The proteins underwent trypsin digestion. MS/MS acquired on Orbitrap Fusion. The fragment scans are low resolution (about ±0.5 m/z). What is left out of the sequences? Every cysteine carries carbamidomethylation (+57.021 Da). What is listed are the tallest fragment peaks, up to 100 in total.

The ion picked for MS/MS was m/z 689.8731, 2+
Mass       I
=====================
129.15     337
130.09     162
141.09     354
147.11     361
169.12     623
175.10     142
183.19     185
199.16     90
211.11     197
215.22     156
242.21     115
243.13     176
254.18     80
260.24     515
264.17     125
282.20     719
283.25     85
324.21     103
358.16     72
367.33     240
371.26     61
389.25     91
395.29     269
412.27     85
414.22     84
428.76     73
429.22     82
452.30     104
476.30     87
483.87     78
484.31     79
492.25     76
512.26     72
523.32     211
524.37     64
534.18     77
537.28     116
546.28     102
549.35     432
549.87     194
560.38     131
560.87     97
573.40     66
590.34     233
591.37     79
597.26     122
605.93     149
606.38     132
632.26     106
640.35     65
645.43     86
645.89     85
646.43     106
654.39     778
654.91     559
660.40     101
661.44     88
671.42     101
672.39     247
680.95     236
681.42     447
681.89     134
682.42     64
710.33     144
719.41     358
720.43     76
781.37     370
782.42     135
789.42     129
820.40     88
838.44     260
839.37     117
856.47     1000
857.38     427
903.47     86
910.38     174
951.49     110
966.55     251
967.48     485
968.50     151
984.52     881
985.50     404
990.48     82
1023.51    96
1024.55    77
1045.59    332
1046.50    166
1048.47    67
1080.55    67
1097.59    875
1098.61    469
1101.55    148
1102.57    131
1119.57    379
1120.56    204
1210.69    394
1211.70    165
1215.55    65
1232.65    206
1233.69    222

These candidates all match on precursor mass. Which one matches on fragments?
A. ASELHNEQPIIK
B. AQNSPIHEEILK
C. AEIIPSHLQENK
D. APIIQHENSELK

Answer: D
b and y ions that find a matching peak: 8 for A, 7 for B, 5 for C and 27 for D.

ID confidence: 99%
Explained peaks:
147.11: y1
260.24: y2
389.25: y3
476.30: y4
590.34: y5
719.41: y6
856.47: y7
428.76: y7++
984.52: y8
1097.59: y9
549.35: y9++
1210.69: y10
605.93: y10++
654.39: y11++
169.12: b2
282.20: b3
395.29: b4
523.32: b5
660.40: b6
789.42: b7
903.47: b8
990.48: b9
1119.57: b10
1232.65: b11
129.15: y1-H2O
242.21: y2-H2O
371.26: y3-H2O
573.40: y5-NH3
838.44: y7-H2O
483.87: y8-H2O++
1080.55: y9-NH3
264.17: b3-H2O
1101.55: b10-H2O
1215.55: b11-NH3
141.09: a2
254.18: a3
367.33: a4
680.95: prec-H2O++
524.37: b5 M+1
591.37: y5 M+1
720.43: y6 M+1
857.38: y7 M+1
985.50: y8 M+1
1098.61: y9 M+1
1120.56: b10 M+1
1211.70: y10 M+1